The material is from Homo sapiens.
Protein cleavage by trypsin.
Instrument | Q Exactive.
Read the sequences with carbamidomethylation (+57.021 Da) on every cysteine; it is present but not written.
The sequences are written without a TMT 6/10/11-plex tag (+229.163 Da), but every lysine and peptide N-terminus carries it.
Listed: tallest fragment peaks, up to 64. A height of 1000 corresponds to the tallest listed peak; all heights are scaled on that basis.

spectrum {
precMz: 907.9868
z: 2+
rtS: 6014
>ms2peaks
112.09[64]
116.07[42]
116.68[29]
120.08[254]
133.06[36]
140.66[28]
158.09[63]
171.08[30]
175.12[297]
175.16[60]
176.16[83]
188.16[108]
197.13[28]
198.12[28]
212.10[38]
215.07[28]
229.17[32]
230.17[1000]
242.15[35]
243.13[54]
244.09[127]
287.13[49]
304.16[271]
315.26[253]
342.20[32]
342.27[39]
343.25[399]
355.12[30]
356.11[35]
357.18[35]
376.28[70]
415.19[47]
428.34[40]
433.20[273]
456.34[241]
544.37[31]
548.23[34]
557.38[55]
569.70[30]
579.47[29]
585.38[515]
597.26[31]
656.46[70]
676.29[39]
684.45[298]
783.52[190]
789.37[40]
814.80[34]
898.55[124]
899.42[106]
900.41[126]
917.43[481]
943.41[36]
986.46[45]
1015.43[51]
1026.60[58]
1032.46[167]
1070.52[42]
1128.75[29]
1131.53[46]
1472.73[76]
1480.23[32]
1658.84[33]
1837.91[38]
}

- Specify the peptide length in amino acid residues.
  Residues: 13.

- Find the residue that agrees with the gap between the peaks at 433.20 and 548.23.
  A gap of 115.03 fits aspartate (D), residue mass 115.03.

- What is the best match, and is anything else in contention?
  1. ILEVVN[Deamidated]QIQDEER | 0.99

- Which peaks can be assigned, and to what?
  112.09 [Imm-R-NH3]; 158.09 [y1-NH3]; 175.12 [y1]; 230.17 [cleaved tag]; 242.15 [QI internal]; 243.13 [LE internal]; 244.09 [N[Deamidated]Q internal]; 287.13 [y2-NH3]; 304.16 [y2]; 315.26 [a1]; 342.20 [LEV internal]; 343.25 [b1]; 357.18 [N[Deamidated]QI internal]; 415.19 [y3-H2O]; 428.34 [a2]; 433.20 [y3]; 456.34 [b2]; 548.23 [y4]; 557.38 [a3]; 585.38 [b3]; 656.46 [a4]; 676.29 [y5]; 684.45 [b4]; 783.52 [b5]; 789.37 [y6]; 898.55 [b6]; 899.42 [y7-H2O]; 900.41 [y7-NH3]; 917.43 [y7]; 1015.43 [y8-NH3]; 1026.60 [b7]; 1032.46 [y8]; 1131.53 [y9]; 1472.73 [y12]

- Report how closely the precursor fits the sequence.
  theoretical_mz=907.9885; error=-1.9 ppm.